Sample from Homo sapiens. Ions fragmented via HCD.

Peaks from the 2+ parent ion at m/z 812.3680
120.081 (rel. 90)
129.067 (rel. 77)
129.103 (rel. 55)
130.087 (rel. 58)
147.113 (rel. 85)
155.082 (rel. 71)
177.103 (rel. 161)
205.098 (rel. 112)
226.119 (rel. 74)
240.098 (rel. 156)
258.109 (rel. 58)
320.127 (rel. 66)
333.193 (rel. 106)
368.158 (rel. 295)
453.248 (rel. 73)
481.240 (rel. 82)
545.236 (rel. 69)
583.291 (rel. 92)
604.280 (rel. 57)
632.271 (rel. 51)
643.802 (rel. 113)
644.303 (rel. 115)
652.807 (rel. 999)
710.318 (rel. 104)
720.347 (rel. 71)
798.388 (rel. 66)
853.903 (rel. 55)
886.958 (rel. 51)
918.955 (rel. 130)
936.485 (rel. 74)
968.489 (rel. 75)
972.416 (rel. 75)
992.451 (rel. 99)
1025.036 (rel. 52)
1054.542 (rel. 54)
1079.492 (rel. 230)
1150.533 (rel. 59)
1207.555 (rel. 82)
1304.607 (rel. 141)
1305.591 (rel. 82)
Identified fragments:
| m/z | ion |
|---|---|
| 147.113 | y1 +K |
| 333.193 | y2 +W |
| 583.291 | y4 +SY |
| 720.347 | y5 +H |
| 992.451 | y8 +GSQ |
| 1079.492 | y9 +S |
| 1150.533 | y10 +A |
| 1207.555 | y11 +G |
| 604.280 | y11^2 |
| 1304.607 | y12 +P |
| 652.807 | y12^2 |
| 710.318 | y13^2 +D |
| 205.098 | b2 +GF |
| 320.127 | b3 +D |
| 545.236 | b6 +PGA |
| 632.271 | b7 +S |
| 129.103 | y1-H2O |
| 130.087 | y1-NH3 |
| 643.802 | y12-H2O^2 |
| 177.103 | a2 |
| 129.067 | GA internal |
| 155.082 | PG internal |
| 226.119 | PGA internal |
| 120.081 | imm. F |
| 644.303 | y12-H2O^2 isotope |
Top candidate: GFDPGASGSQHSYWK
Probability: 99%
Modified residues: none | Precursor mass error: +6.2 ppm | Bonds covered: 10 of 14 | Protein's organism: Homo sapiens | Measured neutral mass: 1622.721 Da | Order taken from the database: G1-F2, G8-Q10, S12-Y13